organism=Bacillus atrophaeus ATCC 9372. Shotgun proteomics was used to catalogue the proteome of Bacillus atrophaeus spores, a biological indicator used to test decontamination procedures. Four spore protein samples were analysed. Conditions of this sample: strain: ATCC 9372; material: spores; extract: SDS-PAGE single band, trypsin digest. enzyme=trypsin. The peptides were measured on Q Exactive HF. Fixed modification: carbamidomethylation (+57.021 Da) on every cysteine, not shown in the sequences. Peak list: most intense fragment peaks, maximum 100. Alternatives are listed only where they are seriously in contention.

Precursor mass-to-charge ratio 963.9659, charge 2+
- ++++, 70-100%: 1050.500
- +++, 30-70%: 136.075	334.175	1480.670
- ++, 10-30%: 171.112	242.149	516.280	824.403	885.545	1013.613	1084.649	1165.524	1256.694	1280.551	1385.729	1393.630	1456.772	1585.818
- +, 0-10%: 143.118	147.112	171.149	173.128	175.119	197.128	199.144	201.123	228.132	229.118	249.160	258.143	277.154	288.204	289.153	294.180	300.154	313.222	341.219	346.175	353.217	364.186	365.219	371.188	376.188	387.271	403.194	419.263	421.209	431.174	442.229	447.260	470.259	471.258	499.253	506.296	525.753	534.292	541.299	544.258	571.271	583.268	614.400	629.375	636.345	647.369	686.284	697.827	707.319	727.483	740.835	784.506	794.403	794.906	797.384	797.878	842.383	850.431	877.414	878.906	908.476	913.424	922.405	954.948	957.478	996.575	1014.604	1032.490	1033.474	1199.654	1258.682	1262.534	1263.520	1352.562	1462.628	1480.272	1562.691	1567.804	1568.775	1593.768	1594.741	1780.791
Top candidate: GLYLSIDDPEGMRDAFK
How sure: firm, 99%
Monoisotopic mass: 1925.9193 Da
Error: -1.1 ppm
Backbone bonds with an ion: 12 of 16
Neutral mass: 1925.917 Da
Stretches of unproven order: G1-L2, P9-E10, G11-M12, R13-D14
Fragment matches: y1 at 147.112, y2 at 294.180, y3 at 365.219, y5 at 636.345, y7 at 824.403, y9 at 1050.500, y9 2+ at 525.753, y10 at 1165.524, y10 2+ at 583.268, y11 at 1280.551, y12 at 1393.630, y13 at 1480.670, y13 2+ at 740.835, y14 at 1593.768, y14 2+ at 797.384, y15 2+ at 878.906, b2 at 171.112, b3 at 334.175, b4 at 447.260, b5 at 534.292, b6 at 647.369, b8 at 877.414, b14 at 1562.691, b16 at 1780.791, y2-NH3 at 277.154, y9-H2O at 1032.490, y9-NH3 at 1033.474, y11-H2O at 1262.534, y11-NH3 at 1263.520, b5-H2O at 516.280, b6-H2O at 629.375, a2 at 143.118, a4 at 419.263, a5 at 506.296, p-H2O 2+ at 954.948, int. LS-CO at 173.128, int. LS at 201.123, int. ID at 229.118, int. YLS-H2O at 346.175, int. YLS at 364.186, int. SIDD at 431.174, Imm-Y at 136.075
Probable second peptide in the scan: VAAVEAEGDAQTGINIVLR [z=2] - y1 at 175.119, b3 at 242.149, y2 at 288.204, b4 at 341.219, y3 at 387.271, b5 at 470.259, b6 at 541.299, y5 at 614.400, y6 at 727.483, y7 at 784.506, b9 at 842.383, y8 at 885.545, b10 at 913.424, y9 at 1013.613, y10 at 1084.649, y12 at 1256.694, y13 at 1385.729, y14 at 1456.772, y15 at 1585.818